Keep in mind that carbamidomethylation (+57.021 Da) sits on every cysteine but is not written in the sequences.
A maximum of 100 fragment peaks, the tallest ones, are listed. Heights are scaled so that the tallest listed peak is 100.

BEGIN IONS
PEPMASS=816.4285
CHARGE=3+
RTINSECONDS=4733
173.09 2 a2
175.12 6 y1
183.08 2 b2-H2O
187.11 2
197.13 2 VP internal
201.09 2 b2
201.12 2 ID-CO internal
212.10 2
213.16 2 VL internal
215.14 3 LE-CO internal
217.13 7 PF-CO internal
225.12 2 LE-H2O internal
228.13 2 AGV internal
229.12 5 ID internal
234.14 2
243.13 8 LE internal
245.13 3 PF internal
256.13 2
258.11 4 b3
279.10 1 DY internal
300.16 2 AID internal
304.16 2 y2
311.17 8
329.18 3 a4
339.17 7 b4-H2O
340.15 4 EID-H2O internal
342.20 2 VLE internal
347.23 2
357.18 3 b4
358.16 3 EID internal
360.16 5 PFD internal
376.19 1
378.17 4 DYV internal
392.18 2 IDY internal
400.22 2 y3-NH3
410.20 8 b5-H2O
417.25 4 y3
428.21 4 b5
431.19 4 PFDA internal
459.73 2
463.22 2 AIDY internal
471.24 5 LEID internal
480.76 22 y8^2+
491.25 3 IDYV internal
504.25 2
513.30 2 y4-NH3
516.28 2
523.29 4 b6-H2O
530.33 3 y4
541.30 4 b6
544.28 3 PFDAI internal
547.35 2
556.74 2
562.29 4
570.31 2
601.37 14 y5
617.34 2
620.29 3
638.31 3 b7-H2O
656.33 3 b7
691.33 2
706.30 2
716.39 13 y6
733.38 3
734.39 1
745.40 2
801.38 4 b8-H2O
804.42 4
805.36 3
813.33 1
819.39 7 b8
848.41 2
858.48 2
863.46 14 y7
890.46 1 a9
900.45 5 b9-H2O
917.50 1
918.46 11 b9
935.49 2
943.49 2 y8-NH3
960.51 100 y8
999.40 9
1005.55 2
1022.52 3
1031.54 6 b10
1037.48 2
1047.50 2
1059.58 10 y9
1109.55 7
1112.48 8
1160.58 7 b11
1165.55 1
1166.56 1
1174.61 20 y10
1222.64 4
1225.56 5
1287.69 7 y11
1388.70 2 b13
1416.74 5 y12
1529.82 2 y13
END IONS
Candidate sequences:
  EAGVAIDYVLEIDVPFDAIIER [99%]
PTMs: none
Elemental formula: C112H175N25O36
Matched intensity: 79%
Backbone bonds with an ion: 20 of 21
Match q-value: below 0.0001
Observed mass: 2446.264 Da

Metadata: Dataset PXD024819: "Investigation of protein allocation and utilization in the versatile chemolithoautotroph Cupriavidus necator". The sample was taken from Cupriavidus necator H16. Proteins were digested with trypsin. Precursors were fragmented using HCD; instrument: Q Exactive HF.